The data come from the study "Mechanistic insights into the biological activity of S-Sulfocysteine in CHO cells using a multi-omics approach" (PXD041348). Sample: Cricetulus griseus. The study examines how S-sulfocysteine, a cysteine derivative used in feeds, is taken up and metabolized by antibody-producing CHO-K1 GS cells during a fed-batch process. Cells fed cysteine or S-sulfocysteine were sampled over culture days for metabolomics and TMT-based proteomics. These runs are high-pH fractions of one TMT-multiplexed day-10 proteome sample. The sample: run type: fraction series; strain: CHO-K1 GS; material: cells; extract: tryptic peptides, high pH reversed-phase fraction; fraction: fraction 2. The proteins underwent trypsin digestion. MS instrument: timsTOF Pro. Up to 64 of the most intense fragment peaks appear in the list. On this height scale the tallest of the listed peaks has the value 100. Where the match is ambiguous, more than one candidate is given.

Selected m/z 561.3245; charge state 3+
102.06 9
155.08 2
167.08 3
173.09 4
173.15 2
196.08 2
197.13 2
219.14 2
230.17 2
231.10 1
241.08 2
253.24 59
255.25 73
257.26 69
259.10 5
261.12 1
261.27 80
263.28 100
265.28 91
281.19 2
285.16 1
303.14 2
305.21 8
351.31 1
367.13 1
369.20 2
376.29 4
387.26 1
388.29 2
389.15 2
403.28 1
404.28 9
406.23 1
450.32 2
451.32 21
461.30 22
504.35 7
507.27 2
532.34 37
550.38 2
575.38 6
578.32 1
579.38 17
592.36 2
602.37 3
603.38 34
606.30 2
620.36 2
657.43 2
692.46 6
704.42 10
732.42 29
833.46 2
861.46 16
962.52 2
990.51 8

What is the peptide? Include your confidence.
{"(tmtpro)-VGAAEEELQK(tmtpro)": "99%"}

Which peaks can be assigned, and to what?
305.21: tag ion, 376.29: a1, 404.28: b1, 451.32: y1, 461.30: b2, 504.35: a3, 532.34: b3, 575.38: a4, 579.38: y2, 603.38: b4, 692.46: y3, 704.42: a5, 732.42: b5, 833.46: a6, 861.46: b6, 990.51: b7

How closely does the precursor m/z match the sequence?
The theoretical value, m/z 561.3254, yields a relative error of -1.6 ppm.

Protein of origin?
Ribosome-binding protein 1 (I79_001876, G3GVX1), residues 1254 to 1263; number of other genes with the same peptide: 2.

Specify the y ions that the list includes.
y1, y2 and y3.